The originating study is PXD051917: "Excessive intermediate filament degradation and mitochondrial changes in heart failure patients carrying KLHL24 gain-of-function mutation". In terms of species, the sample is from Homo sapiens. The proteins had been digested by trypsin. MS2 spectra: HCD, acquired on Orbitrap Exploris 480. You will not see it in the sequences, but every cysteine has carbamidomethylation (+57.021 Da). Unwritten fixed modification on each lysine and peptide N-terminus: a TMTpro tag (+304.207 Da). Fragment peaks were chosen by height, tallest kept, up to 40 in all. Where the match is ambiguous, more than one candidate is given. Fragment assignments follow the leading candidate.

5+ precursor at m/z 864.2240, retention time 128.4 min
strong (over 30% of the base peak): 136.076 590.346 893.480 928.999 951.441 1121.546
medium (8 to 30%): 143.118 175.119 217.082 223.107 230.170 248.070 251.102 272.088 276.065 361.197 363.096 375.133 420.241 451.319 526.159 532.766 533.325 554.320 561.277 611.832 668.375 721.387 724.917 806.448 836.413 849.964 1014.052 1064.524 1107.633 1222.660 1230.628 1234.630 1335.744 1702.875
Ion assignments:
- imm(Y), 136.076
- y1, 175.119
- internal TD, 217.082
- internal YS-CO, 223.107
- internal SC, 248.070
- internal YS, 251.102
- internal CD, 276.065
- internal SCD, 363.096
- internal CDV, 375.133
- b1, 420.241
- internal YSCD, 526.159
- b2, 533.325
- y6++, 554.320
- b3, 590.346
- y7++, 611.832
- y8++, 668.375
- b4, 721.387
- y9++, 724.917
- y10++, 806.448
- b5, 836.413
- y11++, 849.964
- y12++, 893.480
- y13++, 928.999
- b6, 951.441
- y15++, 1014.052
- b7, 1064.524
- y6, 1107.633
- b8, 1121.546
- y7, 1222.660
- b9, 1234.630
- y8, 1335.744
Proposed sequence: DLGMDDLGIYSCDVTDTDGIASSYLIDEEELKR, probability 0.99
Modified residues: only the fixed ones
Formula: C172[13C]14H296N40[15N]4O68S2
Share of listed intensity explained: 89%
Cleavages seen: 19 of 32
From protein: Myomesin-1 (MYOM1, P52179)
Taxon: Homo sapiens